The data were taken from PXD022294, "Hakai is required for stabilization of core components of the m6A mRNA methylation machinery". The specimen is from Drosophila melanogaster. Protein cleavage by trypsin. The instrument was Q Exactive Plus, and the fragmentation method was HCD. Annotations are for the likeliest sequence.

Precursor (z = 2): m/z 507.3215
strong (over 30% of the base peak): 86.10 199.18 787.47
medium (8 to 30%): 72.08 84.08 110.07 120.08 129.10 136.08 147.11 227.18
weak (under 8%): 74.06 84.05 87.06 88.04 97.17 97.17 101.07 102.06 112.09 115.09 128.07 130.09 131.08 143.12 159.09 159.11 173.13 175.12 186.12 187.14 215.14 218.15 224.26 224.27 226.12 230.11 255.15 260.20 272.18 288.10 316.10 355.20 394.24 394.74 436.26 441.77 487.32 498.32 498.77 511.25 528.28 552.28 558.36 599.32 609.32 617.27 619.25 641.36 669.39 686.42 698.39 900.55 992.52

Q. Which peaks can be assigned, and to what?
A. 147.11 (y1) | 260.20 (y2) | 487.32 (y4) | 558.36 (y5) | 686.42 (y6) | 787.47 (y7) | 394.24 (y7²⁺) | 900.55 (y8) | 227.18 (b2) | 641.36 (b6) | 129.10 (y1-H2O) | 130.09 (y1-NH3) | 669.39 (y6-NH3) | 441.77 (y8-H2O²⁺) | 199.18 (a2) | 498.32 (precursor-H2O²⁺) | 187.14 (internal IT-CO) | 215.14 (internal IT) | 230.11 (internal TQ) | 74.06 (imm T) | 84.05 (imm Q-NH3) | 84.08 (imm K-NH3) | 86.10 (imm L/I) | 87.06 (imm N) | 101.07 (imm Q)

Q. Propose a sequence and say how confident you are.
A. LITQANLLK
Estimated confidence: 0.99

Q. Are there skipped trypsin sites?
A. No, none.

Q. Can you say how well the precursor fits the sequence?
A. Calculation gives m/z 507.3213, hence an error of +0.4 ppm.

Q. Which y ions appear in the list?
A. y1, y2, y4, y5, y6, y7 and y8.